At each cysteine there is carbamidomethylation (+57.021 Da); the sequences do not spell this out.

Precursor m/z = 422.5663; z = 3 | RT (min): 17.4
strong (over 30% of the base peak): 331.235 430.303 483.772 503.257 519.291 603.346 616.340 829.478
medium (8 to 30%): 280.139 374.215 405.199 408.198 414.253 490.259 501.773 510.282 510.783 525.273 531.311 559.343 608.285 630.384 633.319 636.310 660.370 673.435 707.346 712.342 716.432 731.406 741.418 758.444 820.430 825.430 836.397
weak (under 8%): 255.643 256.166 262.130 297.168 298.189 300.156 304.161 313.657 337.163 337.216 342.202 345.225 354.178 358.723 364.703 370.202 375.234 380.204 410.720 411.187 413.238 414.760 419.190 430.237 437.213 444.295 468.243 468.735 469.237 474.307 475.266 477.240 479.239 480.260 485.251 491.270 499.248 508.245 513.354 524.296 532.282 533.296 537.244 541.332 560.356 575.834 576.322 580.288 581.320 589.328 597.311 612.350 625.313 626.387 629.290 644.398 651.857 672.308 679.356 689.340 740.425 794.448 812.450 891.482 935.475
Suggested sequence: DIAHAQAEVLAK (99%)
PTMs: none | Theoretical neutral mass: 1264.6776 Da | Mass error: -0.4 ppm | Share of listed intensity explained: 49% | Bonds covered: 9 of 11 | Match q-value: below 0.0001 | From protein: Inner membrane protein YqiK (MXAN_3571, Q1D6G2) | Organism: Myxococcus xanthus | Residues whose order the peaks leave open: L10-K12
Peak assignments: y3 at 331.235; y4 at 430.303; y5 at 559.343; y6 at 630.384; y7 at 758.444; y8 at 829.478; y9++ at 483.772; y10++ at 519.291; y11++ at 575.834; b3 at 300.156; b4 at 437.213; b5 at 508.245; b6 at 636.310; b7 at 707.346; b7++ at 354.178; b8 at 836.397; y5-H2O at 541.332; y7-H2O at 740.425; y7-NH3 at 741.418; y8-NH3 at 812.450; y9-NH3++ at 475.266; y10-H2O++ at 510.282; y10-NH3++ at 510.783; b7-H2O at 689.340; a5 at 480.260; a7 at 679.356; int AHA at 280.139; int HAQ at 337.163; int EVL at 342.202; int AHAQ at 408.198; int AEVL at 413.238

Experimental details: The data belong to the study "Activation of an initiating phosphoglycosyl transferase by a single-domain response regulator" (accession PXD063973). Material from Myxococcus xanthus DK 1622 was analysed. Enzyme: trypsin. Spectra were recorded on Orbitrap Exploris 480 using HCD fragmentation.